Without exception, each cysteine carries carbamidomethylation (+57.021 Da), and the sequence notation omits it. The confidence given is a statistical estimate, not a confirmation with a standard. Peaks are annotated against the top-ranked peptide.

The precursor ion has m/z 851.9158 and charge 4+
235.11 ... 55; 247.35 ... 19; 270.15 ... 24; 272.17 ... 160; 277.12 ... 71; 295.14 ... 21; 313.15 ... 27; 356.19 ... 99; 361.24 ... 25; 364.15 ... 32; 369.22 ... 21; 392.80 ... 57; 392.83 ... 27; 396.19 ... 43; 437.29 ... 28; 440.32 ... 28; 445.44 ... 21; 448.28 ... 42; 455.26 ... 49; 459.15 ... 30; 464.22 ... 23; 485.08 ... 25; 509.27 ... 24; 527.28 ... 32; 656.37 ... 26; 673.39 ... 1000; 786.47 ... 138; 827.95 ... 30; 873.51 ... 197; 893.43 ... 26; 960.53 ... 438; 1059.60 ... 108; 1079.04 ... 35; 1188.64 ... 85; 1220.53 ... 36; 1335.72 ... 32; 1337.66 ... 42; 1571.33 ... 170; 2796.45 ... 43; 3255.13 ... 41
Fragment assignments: y3 +TIK = 361.24 | y4 +S = 448.28 | y6 +PQ = 673.39 | y7 +I = 786.47 | y8 +S = 873.51 | y9 +S = 960.53 | y10 +V = 1059.60 | y11 +E = 1188.64 | y12 +F = 1335.72 | b3 +NIQ = 356.19 | b4 +V = 455.26 | b5-NH3 = 509.27 | SF internal = 235.11 | FE internal = 277.12 | PQS-H2O internal = 295.14 | PQS internal = 313.15 | SFE internal = 364.15 | PQSTI internal = 527.28
Putative peptide: NIQVADNHENTTNTSELTSFEVSSIPQSTIK
Confidence in the match: good
Also possible: none found
Chemical formula: C143H230N40O56; Explained intensity: 72%; Cleavages seen: 11 of 30; From protein: Large ribosomal subunit protein eL6 (A0A5K4FBP0); Location: 987-1017; Observed mass: 3403.634 Da

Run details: This sample is of Schistosoma mansoni origin. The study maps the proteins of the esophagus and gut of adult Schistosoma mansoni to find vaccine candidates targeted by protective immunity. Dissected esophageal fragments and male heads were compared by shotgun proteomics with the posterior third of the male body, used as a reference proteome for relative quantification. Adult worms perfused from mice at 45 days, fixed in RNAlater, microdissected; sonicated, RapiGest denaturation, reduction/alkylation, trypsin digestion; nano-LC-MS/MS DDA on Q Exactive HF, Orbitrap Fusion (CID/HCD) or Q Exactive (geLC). Experimental condition: material: esophageal fragment; time: adult, 45 days after mouse infection. The peptides result from digestion with trypsin.